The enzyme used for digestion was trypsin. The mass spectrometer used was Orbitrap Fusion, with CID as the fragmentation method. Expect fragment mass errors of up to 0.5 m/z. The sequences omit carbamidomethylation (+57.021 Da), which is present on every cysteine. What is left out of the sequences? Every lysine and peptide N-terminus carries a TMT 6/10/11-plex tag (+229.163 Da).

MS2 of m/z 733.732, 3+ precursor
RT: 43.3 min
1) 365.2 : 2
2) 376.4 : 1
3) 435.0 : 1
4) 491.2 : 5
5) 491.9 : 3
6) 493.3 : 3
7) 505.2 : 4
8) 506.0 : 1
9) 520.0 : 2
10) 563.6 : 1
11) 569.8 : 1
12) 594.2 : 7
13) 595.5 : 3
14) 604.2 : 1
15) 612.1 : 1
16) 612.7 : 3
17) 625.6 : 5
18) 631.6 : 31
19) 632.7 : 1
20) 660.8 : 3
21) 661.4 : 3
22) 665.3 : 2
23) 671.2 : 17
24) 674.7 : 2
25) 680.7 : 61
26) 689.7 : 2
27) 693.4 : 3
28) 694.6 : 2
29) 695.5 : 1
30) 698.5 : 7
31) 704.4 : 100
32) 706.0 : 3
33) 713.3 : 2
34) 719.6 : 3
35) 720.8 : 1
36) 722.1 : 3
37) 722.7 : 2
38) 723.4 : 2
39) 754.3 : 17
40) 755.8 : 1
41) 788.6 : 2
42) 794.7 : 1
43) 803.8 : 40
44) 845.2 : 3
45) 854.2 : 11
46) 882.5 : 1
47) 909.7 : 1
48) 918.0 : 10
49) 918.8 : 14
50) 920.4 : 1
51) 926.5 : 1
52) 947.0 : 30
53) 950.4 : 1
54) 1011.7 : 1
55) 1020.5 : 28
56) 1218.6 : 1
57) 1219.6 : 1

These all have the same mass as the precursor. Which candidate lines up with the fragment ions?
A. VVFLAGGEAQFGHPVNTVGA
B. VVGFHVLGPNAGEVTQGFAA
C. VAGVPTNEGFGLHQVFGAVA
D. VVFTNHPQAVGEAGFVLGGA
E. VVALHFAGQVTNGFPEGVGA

Answer: B

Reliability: secure, 99%
Annotation:
- 493.3: y5
- 594.2: y6
- 693.4: y7
- 625.6: b10^2
- 689.7: b12^2
- 754.3: b13^2
- 803.8: b14^2
- 854.2: b15^2
- 918.0: b16^2
- 947.0: b17^2
- 680.7: b12-H2O^2
- 845.2: b15-H2O^2
- 1020.5: b18^2 or b8-H2O
- 694.6: y7 13C